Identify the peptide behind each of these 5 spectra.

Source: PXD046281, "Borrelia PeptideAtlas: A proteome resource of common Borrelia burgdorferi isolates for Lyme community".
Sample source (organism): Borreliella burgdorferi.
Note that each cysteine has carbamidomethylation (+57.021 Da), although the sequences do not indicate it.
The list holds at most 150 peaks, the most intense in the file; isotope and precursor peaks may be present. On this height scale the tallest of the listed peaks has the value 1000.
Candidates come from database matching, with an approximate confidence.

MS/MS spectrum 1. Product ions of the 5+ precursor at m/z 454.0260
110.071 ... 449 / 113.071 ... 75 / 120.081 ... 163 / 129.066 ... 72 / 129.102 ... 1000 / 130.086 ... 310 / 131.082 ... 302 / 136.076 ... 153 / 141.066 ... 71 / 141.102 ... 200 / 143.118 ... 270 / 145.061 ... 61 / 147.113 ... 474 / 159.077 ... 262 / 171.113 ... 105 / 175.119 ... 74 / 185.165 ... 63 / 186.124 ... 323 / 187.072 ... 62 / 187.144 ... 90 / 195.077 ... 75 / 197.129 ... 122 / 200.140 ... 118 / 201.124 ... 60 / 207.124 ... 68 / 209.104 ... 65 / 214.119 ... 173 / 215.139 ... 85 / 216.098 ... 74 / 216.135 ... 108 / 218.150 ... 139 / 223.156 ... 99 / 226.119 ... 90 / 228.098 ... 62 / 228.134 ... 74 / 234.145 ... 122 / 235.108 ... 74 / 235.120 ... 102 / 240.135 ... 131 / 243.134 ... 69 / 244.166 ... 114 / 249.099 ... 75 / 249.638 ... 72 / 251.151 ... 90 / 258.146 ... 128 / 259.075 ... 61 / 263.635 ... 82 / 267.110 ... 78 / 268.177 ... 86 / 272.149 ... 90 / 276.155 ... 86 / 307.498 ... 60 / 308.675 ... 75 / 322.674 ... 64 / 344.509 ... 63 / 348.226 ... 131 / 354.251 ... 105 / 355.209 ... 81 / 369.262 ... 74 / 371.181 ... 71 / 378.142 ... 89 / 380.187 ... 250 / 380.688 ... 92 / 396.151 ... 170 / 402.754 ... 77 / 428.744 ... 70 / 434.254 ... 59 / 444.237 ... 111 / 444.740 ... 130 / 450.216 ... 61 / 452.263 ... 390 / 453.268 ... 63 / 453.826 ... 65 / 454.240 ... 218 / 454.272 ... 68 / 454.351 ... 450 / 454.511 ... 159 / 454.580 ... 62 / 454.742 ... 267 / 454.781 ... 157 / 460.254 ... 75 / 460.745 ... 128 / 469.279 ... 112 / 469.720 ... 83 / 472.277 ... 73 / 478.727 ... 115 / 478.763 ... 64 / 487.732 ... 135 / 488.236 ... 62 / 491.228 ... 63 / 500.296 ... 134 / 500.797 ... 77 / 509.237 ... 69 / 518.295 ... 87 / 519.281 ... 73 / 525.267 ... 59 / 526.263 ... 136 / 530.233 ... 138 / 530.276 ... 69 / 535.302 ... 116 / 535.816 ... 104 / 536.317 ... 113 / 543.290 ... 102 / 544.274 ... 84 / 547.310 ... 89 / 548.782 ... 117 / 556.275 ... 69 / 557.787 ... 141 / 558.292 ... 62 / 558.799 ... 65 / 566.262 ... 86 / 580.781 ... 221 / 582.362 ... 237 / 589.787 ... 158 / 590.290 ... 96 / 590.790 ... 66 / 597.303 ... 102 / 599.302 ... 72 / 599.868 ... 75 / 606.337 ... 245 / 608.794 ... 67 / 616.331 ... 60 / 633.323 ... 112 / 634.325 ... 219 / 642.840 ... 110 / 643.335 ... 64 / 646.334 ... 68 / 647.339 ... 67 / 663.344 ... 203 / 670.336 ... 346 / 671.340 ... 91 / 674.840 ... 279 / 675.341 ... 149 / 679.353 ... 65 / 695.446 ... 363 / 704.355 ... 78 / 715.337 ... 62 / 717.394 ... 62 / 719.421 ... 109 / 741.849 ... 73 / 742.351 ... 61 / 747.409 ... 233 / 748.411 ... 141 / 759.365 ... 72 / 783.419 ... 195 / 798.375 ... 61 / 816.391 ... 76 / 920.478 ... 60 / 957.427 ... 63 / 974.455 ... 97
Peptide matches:
- KREETN(deam)GTGIEEHIAM(ox)PHAK isolated at M+1	99%
Chemical formula: C94H153N29O34S
Ions assigned: 147.113 (y1+ +K); 218.150 (y2+ +A); 355.209 (y3+ +H); 452.263 (y4+ +P); 599.302 (y5+ +M(ox)); 670.336 (y6+ +A); 783.419 (y7+ +I); 920.478 (y8+ +H); 460.745 (y8++); 307.498 (y8+++); 525.267 (y9++ +E); 589.787 (y10++ +E); 646.334 (y11++ +I); 674.840 (y12++ +G); 543.290 (b4+); 272.149 (b4++); 322.674 (b5++ +T); 759.365 (b6+ +N(deam)); 380.187 (b6++); 816.391 (b7+ +G); 974.455 (b9+ +TG); 487.732 (b9++); 544.274 (b10++ +I); 608.794 (b11++ +E); 741.849 (b13++ +EH); 556.275 (b15+++ +IA); 129.102 (y1-H2O+); 130.086 (y1-NH3+); 200.140 (y2-H2O+); 201.124 (y2-NH3+); 434.254 (y4-H2O+); 535.302 (y5-CH4SO+); 606.337 (y6-CH4SO+); 719.421 (y7-CH4SO+); 428.744 (y8-CH4SO++); 557.787 (y10-CH4SO++); 580.781 (y10-H2O++); 642.840 (y12-CH4SO++); 268.177 (b2-NH3+); 526.263 (b4-NH3+); 263.635 (b4-NH3++); 371.181 (b6-H2O++); 957.427 (b9-NH3+); 478.727 (b9-H2O++); 453.826 (parent^5); 216.098 (int GTG); 378.142 (int EEH-H2O); 396.151 (int EEH); 509.237 (int IEEH); 110.071 (imm. H); 380.688 (b6++ iso1); 453.268 (y4+ iso1); 488.236 (b9++ iso1); 558.292 (y10-CH4SO++ iso1); 558.799 (y10-CH4SO++ iso2); 590.290 (y10++ iso1); 590.790 (y10++ iso2); 643.335 (y12-CH4SO++ iso1); 671.340 (y6+ iso1); 675.341 (y12++ iso1); 742.351 (b13++ iso1)

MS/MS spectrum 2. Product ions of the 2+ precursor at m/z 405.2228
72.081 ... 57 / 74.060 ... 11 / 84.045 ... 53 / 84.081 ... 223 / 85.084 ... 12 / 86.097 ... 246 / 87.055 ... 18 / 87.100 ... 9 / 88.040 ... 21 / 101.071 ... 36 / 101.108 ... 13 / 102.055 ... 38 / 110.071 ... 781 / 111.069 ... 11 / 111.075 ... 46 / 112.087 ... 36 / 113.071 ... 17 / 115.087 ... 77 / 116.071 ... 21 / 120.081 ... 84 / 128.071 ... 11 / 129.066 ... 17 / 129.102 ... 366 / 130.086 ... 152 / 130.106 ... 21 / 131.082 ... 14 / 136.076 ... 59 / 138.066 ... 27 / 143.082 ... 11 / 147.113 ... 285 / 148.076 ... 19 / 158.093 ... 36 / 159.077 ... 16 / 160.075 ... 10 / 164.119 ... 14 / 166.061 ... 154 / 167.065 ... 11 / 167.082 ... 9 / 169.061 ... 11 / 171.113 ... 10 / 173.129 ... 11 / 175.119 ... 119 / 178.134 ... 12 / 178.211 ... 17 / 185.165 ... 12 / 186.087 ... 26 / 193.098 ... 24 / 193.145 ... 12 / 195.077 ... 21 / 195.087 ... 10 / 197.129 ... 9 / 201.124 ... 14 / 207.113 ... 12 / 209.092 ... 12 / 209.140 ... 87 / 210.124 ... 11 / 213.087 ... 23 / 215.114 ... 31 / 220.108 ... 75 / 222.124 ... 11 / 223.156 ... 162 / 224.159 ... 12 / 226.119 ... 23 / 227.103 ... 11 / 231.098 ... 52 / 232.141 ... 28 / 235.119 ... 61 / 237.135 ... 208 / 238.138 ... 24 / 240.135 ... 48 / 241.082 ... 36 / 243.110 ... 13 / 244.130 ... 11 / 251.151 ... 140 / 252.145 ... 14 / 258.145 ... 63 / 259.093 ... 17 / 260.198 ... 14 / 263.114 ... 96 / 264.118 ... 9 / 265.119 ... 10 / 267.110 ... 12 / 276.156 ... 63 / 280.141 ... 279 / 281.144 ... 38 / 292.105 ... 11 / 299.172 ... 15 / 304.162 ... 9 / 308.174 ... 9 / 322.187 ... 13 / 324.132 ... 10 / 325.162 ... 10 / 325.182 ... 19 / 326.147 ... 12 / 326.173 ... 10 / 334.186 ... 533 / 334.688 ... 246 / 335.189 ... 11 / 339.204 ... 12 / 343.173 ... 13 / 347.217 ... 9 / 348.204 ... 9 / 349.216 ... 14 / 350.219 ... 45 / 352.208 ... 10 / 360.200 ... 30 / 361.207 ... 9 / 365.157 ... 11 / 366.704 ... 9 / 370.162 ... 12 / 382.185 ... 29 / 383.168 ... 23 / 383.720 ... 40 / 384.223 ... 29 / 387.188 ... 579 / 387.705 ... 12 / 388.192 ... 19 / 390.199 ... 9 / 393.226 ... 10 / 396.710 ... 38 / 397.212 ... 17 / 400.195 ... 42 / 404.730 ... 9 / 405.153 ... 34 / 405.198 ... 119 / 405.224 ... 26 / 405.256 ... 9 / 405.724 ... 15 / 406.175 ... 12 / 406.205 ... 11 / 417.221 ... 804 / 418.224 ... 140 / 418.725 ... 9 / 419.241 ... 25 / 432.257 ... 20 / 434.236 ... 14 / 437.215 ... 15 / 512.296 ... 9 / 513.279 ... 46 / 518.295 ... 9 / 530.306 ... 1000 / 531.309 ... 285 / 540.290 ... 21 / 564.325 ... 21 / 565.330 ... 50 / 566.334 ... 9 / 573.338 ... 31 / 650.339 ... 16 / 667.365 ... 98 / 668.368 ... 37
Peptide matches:
- (ac)-VHLGQGR isolated at M+1	90%
Chemical formula: C34H57N13O10
Ions assigned: 175.119 (y1+ +R); 232.141 (y2+ +G); 360.200 (y3+ +Q); 417.221 (y4+ +G); 530.306 (y5+ +L); 667.365 (y6+ +H); 334.186 (y6++); 158.093 (y1-NH3+); 215.114 (y2-NH3+); 343.173 (y3-NH3+); 400.195 (y4-NH3+); 513.279 (y5-NH3+); 650.339 (y6-NH3+); 251.151 (a2+); 404.730 (parent++); 171.113 (int LG); 186.087 (int GQ); 243.110 (int GQG); 299.172 (int LGQ); 308.174 (int HLG); 72.081 (imm. V); 84.045 (imm. Q-NH3); 86.097 (imm. L/I); 101.071 (imm. Q); 110.071 (imm. H); 112.087 (imm. R-NH3); 87.100 (imm. L/I iso1); 111.075 (imm. H iso1); 334.688 (y6++ iso1); 335.189 (y6++ iso2); 361.207 (y3+ iso1); 405.224 (parent++ iso1); 405.724 (parent++ iso2); 418.224 (y4+ iso1); 531.309 (y5+ iso1); 668.368 (y6+ iso1)

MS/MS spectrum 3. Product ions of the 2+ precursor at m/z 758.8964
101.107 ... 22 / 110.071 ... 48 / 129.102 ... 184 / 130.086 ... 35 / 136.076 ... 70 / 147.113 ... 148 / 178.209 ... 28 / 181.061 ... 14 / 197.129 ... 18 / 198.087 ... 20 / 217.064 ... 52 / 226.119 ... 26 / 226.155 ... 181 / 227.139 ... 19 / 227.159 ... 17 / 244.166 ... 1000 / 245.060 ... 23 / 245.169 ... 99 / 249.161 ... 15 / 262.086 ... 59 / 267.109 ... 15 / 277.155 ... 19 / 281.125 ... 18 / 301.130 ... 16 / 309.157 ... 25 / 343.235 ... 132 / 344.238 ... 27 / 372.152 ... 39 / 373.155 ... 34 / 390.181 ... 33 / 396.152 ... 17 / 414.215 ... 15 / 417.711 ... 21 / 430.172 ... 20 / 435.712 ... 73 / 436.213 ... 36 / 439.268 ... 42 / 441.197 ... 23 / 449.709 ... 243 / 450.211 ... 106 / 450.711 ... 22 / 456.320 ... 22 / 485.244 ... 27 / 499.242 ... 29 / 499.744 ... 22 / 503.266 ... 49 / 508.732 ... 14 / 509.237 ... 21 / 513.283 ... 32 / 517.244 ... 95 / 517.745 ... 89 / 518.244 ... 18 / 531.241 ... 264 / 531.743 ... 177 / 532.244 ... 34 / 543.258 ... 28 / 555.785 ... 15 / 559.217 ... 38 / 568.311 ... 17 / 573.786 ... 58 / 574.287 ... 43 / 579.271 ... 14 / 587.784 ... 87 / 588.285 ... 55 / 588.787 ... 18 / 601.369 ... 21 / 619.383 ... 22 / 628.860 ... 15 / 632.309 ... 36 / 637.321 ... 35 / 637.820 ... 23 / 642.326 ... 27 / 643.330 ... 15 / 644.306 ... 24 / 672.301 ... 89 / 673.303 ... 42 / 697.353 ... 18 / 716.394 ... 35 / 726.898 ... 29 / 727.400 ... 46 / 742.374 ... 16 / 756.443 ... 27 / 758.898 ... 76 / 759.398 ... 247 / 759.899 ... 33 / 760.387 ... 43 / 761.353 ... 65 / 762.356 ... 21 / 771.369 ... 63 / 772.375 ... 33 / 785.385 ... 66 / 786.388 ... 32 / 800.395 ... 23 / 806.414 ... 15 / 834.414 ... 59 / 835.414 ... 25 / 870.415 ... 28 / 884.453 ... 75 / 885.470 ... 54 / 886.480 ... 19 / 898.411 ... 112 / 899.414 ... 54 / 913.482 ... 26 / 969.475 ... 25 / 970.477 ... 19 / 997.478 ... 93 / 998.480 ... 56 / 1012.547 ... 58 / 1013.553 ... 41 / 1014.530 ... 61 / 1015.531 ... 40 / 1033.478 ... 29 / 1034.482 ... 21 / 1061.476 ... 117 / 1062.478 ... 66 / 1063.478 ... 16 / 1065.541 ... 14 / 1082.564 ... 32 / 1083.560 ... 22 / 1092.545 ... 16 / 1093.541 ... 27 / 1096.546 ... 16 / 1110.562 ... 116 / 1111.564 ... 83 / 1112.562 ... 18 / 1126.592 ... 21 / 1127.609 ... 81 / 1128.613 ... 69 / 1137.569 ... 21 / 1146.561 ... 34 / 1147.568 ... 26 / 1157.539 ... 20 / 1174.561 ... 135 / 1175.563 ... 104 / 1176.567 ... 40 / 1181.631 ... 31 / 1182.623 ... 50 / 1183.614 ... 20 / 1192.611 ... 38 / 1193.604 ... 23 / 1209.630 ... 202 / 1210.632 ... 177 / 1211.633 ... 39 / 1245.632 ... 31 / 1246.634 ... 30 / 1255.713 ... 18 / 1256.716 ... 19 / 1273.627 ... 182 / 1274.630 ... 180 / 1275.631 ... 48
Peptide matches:
- M(ox)NKLEEHYIVPK	99%
Chemical formula: C68H109N17O20S
Ions assigned: 147.113 (y1+ +K); 244.166 (y2+ +P); 343.235 (y3+ +V); 456.320 (y4+ +I); 619.383 (y5+ +Y); 756.443 (y6+ +H); 1014.530 (y8+ +EE); 1127.609 (y9+ +L); 1255.713 (y10+ +K); 262.086 (b2+ +M(ox)N); 390.181 (b3+ +K); 503.266 (b4+ +L); 632.309 (b5+ +E); 761.353 (b6+ +E); 898.411 (b7+ +H); 449.709 (b7++); 1061.476 (b8+ +Y); 531.241 (b8++); 1174.561 (b9+ +I); 587.784 (b9++); 1273.627 (b10+ +V); 637.321 (b10++); 129.102 (y1-H2O+); 130.086 (y1-NH3+); 226.155 (y2-H2O+); 227.139 (y2-NH3+); 198.087 (b2-CH4SO+); 245.060 (b2-NH3+); 439.268 (b4-CH4SO+); 568.311 (b5-CH4SO+); 697.353 (b6-CH4SO+); 834.414 (b7-CH4SO+); 441.197 (b7-NH3++); 997.478 (b8-CH4SO+); 1110.562 (b9-CH4SO+); 1157.539 (b9-NH3+); 579.271 (b9-NH3++); 1209.630 (b10-CH4SO+); 870.415 (a7+); 1033.478 (a8+); 1146.561 (a9+); 1245.632 (a10+); 726.898 (parent-CH4SO++); 758.898 (parent++); 197.129 (int VP); 249.161 (int YI-CO); 267.109 (int EH); 277.155 (int YI); 301.130 (int HY); 396.152 (int EEH); 414.215 (int HYI); 430.172 (int EHY); 509.237 (int LEEH); 513.283 (int HYIV); 543.258 (int EHYI); 559.217 (int EEHY); 101.107 (imm. K); 110.071 (imm. H); 136.076 (imm. Y); 227.159 (y2-H2O+ iso1); 245.169 (y2+ iso1); 344.238 (y3+ iso1); 450.211 (b7++ iso1); 450.711 (b7++ iso2); 531.743 (b8++ iso1); 532.244 (b8++ iso2); 588.285 (b9++ iso1); 588.787 (b9++ iso2); 637.820 (b10++ iso1); 727.400 (parent-CH4SO++ iso1); 762.356 (b6+ iso1); 835.414 (b7-CH4SO+ iso1); 899.414 (b7+ iso1); 998.480 (b8-CH4SO+ iso1); 1015.531 (y8+ iso1); 1034.482 (a8+ iso1); 1062.478 (b8+ iso1); 1063.478 (b8+ iso2); 1111.564 (b9-CH4SO+ iso1); 1112.562 (b9-CH4SO+ iso2); 1128.613 (y9+ iso1); 1147.568 (a9+ iso1); 1175.563 (b9+ iso1); 1176.567 (b9+ iso2); 1210.632 (b10-CH4SO+ iso1); 1211.633 (b10-CH4SO+ iso2); 1246.634 (a10+ iso1); 1256.716 (y10+ iso1); 1274.630 (b10+ iso1); 1275.631 (b10+ iso2)

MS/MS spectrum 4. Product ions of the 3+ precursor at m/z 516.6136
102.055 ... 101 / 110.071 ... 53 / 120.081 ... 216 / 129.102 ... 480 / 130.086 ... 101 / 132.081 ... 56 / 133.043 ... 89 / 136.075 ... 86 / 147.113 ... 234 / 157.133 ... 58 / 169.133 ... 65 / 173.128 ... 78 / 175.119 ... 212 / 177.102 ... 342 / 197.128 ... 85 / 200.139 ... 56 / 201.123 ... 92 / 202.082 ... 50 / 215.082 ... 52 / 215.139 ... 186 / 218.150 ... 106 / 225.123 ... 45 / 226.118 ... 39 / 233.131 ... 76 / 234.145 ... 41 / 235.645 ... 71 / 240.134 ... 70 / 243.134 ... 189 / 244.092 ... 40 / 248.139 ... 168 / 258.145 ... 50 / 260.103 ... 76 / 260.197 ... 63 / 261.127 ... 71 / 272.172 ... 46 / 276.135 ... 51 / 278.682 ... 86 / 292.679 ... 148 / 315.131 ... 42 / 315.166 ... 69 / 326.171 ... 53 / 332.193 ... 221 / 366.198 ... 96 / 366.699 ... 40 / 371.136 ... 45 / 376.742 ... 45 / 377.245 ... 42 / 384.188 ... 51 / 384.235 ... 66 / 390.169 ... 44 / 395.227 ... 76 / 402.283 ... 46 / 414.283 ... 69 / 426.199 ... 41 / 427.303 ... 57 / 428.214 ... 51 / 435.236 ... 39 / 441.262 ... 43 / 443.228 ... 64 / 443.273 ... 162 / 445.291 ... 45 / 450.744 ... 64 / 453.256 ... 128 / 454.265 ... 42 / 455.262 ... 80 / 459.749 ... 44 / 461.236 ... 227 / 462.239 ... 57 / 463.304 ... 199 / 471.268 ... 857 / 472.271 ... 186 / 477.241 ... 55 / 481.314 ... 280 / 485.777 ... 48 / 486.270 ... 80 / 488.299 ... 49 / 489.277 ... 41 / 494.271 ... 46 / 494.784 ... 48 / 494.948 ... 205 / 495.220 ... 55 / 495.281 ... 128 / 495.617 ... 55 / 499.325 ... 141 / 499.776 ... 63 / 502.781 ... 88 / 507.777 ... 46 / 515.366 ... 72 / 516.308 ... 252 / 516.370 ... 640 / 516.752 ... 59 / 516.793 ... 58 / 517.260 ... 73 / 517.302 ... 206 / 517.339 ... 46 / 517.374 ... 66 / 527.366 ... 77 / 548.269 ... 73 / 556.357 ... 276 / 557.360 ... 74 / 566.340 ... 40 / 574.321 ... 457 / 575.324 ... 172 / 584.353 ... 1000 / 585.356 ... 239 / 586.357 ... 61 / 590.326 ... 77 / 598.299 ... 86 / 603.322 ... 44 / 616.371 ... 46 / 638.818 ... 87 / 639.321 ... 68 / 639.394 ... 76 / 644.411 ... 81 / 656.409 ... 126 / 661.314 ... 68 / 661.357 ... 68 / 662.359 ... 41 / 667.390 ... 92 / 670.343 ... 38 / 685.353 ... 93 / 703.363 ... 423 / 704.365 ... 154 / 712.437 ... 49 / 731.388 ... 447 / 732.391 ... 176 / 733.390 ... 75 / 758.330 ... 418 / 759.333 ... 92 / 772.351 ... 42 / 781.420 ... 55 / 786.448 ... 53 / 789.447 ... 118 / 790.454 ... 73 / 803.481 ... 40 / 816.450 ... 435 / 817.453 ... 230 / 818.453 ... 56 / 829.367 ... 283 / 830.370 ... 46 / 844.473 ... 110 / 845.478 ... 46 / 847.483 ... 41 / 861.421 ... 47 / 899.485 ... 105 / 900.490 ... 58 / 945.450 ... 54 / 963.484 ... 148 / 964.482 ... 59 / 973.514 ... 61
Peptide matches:
- RLNSLM(ox)LEIENAK isolated at M+1	99%
Chemical formula: C65H115N19O22S
Ions assigned: 147.113 (y1+ +K); 218.150 (y2+ +A); 332.193 (y3+ +N); 461.236 (y4+ +E); 574.321 (y5+ +I); 703.363 (y6+ +E); 816.450 (y7+ +L); 963.484 (y8+ +M(ox)); 384.235 (b3+ +RLN); 471.268 (b4+ +S); 584.353 (b5+ +L); 292.679 (b5++); 731.388 (b6+ +M(ox)); 366.198 (b6++); 844.473 (b7+ +L); 973.514 (b8+ +E); 129.102 (y1-H2O+); 130.086 (y1-NH3+); 200.139 (y2-H2O+); 201.123 (y2-NH3+); 315.166 (y3-NH3+); 443.228 (y4-H2O+); 685.353 (y6-H2O+); 899.485 (y8-CH4SO+); 453.256 (b4-H2O+); 566.340 (b5-H2O+); 667.390 (b6-CH4SO+); 443.273 (a4+); 556.357 (a5+); 494.948 (parent-CH4SO+++); 202.082 (int NS); 215.139 (int LE-CO); 225.123 (int LE-H2O); 233.131 (int LM(ox)-CO); 243.134 (int LE); 244.092 (int EN); 261.127 (int LM(ox)); 315.131 (int ENA); 390.169 (int M(ox)LE); 428.214 (int IENA); 102.055 (imm. E); 366.699 (b6++ iso1); 454.265 (b4-H2O+ iso1); 462.239 (y4+ iso1); 472.271 (b4+ iso1); 495.281 (parent-CH4SO+++ iso1); 495.617 (parent-CH4SO+++ iso2); 557.360 (a5+ iso1); 575.324 (y5+ iso1); 585.356 (b5+ iso1); 586.357 (b5+ iso2); 704.365 (y6+ iso1); 732.391 (b6+ iso1); 733.390 (b6+ iso2); 817.453 (y7+ iso1); 818.453 (y7+ iso2); 845.478 (b7+ iso1); 900.490 (y8-CH4SO+ iso1); 964.482 (y8+ iso1)

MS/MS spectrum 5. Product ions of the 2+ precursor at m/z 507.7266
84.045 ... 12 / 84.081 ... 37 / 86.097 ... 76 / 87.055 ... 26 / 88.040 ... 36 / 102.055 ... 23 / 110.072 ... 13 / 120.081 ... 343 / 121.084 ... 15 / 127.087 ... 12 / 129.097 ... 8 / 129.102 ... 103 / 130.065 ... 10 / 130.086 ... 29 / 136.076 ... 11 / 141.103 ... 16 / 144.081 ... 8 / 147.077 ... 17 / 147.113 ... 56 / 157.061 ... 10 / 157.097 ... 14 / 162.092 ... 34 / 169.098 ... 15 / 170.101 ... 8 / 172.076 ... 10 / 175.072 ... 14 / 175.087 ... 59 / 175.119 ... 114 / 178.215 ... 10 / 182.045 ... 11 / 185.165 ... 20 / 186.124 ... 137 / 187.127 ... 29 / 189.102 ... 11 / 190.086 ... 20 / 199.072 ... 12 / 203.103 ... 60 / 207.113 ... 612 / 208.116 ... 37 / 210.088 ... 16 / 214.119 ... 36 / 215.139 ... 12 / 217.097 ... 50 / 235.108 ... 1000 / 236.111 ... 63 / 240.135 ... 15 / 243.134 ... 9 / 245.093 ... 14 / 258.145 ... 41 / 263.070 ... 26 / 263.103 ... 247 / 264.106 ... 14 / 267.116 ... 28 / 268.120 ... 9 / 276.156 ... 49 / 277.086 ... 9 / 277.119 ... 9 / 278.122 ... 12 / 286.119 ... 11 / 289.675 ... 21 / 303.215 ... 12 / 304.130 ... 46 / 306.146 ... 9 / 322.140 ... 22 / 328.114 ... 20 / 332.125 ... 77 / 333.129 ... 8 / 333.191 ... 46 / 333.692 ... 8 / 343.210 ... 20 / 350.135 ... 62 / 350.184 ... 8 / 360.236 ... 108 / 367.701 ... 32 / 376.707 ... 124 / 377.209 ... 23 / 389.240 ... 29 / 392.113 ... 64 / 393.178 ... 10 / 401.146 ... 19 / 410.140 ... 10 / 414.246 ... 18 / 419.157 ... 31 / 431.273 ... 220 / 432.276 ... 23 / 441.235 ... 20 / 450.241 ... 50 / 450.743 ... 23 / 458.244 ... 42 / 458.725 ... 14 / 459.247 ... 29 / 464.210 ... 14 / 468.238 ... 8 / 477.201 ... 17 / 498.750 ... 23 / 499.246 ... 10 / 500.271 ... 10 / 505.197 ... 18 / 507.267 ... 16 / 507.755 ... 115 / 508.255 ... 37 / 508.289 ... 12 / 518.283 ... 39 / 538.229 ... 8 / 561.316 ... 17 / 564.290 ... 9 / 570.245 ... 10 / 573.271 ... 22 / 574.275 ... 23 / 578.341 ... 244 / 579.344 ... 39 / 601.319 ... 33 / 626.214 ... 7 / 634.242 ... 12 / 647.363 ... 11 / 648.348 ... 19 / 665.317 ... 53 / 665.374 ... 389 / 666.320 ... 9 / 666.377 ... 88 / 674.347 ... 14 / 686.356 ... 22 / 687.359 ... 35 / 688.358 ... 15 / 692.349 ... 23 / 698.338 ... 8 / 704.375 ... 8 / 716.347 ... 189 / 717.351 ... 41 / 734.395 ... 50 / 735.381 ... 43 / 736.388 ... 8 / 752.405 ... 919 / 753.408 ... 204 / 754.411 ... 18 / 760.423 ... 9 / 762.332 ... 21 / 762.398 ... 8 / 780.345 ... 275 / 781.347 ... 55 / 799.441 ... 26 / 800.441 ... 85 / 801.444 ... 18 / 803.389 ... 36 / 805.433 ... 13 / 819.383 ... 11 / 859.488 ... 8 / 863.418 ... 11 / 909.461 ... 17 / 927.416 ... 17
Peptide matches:
- SFDM(ox)EIEK	99%
Chemical formula: C43H67N9O17S
Ions assigned: 147.113 (y1+ +K); 276.156 (y2+ +E); 389.240 (y3+ +I); 518.283 (y4+ +E); 665.317 (y5+ +M(ox)); 780.345 (y6+ +D); 927.416 (y7+ +F); 464.210 (y7++); 235.108 (b2+ +SF); 350.135 (b3+ +D); 626.214 (b5+ +M(ox)E); 129.102 (y1-H2O+); 130.086 (y1-NH3+); 258.145 (y2-H2O+); 500.271 (y4-H2O+); 601.319 (y5-CH4SO+); 716.347 (y6-CH4SO+); 762.332 (y6-H2O+); 863.418 (y7-CH4SO+); 217.097 (b2-H2O+); 332.125 (b3-H2O+); 207.113 (a2+); 322.140 (a3+); 392.113 (int DM(ox)E); 410.140 (int FDM(ox)); 505.197 (int DM(ox)EI); 84.045 (imm. E-H2O); 84.081 (imm. K-NH3); 86.097 (imm. L/I); 88.040 (imm. D); 102.055 (imm. E); 120.081 (imm. F); 121.084 (imm. F iso1); 208.116 (a2+ iso1); 236.111 (b2+ iso1); 333.129 (b3-H2O+ iso1); 666.320 (y5+ iso1); 717.351 (y6-CH4SO+ iso1); 781.347 (y6+ iso1)